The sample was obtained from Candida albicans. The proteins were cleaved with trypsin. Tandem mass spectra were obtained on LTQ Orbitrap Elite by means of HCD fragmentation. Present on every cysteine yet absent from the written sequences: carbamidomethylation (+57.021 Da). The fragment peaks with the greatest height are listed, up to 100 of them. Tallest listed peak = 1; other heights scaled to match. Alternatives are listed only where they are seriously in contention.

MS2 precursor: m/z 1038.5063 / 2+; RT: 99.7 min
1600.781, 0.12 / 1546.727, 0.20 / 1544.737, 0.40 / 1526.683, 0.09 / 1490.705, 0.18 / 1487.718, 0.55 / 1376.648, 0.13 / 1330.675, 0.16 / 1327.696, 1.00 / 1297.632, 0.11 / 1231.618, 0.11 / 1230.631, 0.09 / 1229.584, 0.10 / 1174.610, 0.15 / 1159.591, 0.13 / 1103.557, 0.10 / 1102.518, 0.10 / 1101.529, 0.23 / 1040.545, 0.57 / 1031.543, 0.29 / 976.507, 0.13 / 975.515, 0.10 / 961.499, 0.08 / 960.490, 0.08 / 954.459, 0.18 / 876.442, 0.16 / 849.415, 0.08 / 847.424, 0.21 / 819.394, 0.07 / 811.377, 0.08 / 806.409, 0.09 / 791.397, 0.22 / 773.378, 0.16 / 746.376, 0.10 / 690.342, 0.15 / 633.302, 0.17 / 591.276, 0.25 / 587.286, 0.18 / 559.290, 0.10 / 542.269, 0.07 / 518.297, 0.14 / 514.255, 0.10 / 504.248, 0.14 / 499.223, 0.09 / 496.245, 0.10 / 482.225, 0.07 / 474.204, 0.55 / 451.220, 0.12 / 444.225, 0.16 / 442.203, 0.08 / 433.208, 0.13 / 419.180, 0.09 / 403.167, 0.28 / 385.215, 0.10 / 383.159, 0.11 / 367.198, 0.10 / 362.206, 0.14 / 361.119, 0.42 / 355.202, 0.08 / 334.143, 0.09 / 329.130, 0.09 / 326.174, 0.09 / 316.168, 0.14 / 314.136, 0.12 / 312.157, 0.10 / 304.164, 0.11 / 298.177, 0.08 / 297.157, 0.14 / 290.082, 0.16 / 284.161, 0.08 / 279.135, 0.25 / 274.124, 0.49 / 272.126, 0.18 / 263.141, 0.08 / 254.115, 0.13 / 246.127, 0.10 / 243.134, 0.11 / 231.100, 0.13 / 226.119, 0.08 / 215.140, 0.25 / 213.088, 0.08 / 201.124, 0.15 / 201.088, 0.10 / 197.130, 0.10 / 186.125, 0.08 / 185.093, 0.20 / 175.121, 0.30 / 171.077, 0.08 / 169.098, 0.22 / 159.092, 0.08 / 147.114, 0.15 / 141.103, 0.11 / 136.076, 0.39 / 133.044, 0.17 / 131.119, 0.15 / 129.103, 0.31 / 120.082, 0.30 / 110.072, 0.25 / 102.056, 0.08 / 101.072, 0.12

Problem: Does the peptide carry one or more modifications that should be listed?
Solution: Negative.

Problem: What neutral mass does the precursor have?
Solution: 2074.998 Da, where the mass equals 2 times (m/z − 1.00728).

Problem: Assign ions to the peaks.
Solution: imm. Q at 101.072, imm. E at 102.056, imm. F at 120.082, y1-H2O at 129.103, imm. Y at 136.076, y1 at 147.114, b2 at 201.124, DGV internal at 272.126, b3-H2O at 284.161, PAF internal at 316.168, y3 at 362.206, b4-H2O at 385.215, STTE internal at 419.180, PAFQ internal at 444.225, b5-H2O at 514.255, y5 at 518.297, y10-H2O^2 at 542.269, y7 at 690.342, y8-H2O at 773.378, y8 at 791.397, b8 at 847.424, y9 at 954.459, y10 at 1101.529, y11 at 1229.584, y12 at 1376.648, y14 at 1544.737

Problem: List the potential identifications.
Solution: ISTTEPAFQFYTGDGVNTK
Assignment confidence: high

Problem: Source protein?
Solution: Bifunctional protein GAL10 (GAL10, A0A1D8PCN0), residues 612 to 630.

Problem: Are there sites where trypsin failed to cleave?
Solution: None were missed.